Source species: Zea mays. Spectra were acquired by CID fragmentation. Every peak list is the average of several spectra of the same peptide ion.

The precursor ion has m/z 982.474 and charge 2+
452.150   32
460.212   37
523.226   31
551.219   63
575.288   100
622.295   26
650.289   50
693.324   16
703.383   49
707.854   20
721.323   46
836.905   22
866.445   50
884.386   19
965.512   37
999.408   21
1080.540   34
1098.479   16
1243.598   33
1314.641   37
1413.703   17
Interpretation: SGFC[Carbamidomethyl]VVAYDVYKPTMAR
Estimated probability: 99%
Elemental formula: C88H134N22O25S2
Calculated mass: 1962.9332 Da
Share of listed intensity explained: 92%
Bond coverage: 10 of 16
Stretches of unproven order: S1-F3, P13-R17
Fragment matches:
- 575.288: y5
- 703.383: y6
- 866.445: y7
- 965.512: y8
- 1080.540: y9
- 1243.598: y10
- 622.295: y10(2+)
- 1314.641: y11
- 1413.703: y12
- 836.905: y14(2+)
- 452.150: b4
- 551.219: b5
- 650.289: b6
- 721.323: b7
- 884.386: b8
- 999.408: b9
- 1098.479: b10
- 523.226: a5
- 693.324: a7